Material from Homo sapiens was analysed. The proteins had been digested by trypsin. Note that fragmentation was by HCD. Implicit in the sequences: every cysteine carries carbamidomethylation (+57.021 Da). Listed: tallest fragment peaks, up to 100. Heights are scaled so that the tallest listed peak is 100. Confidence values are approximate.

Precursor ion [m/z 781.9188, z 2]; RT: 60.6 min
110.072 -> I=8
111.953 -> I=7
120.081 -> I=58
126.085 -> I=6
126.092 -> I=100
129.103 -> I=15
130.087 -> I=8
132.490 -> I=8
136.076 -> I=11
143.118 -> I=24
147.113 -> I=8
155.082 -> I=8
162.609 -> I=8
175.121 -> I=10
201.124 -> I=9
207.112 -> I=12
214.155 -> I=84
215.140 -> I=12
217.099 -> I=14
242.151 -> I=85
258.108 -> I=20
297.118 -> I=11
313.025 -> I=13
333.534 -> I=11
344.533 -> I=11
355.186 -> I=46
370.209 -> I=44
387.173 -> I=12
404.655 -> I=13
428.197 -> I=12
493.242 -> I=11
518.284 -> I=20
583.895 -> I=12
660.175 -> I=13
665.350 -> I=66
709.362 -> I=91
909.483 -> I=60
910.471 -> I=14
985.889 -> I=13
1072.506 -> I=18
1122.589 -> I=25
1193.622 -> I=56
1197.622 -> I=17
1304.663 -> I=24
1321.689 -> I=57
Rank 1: K(ac)AQANVMLFLEEK (prob. 65%) or (ac)-KAQANVMLFLEEK (prob. 35%)
Observed mass: 1561.823 Da
Annotated peaks, taking the likeliest candidate: 120.08 is immonium F, 126.09 is immonium K(ac)-NH3, 129.10 is y1-H2O, 130.09 is y1-NH3, 143.12 is a1, 147.11 is y1, 214.16 is a2, 242.15 is b2, 370.21 is b3, 518.28 is y4, 665.35 is y5, 909.48 is y7, 1122.59 is y9, 1193.62 is y10, 1304.66 is y11-NH3, 1321.69 is y11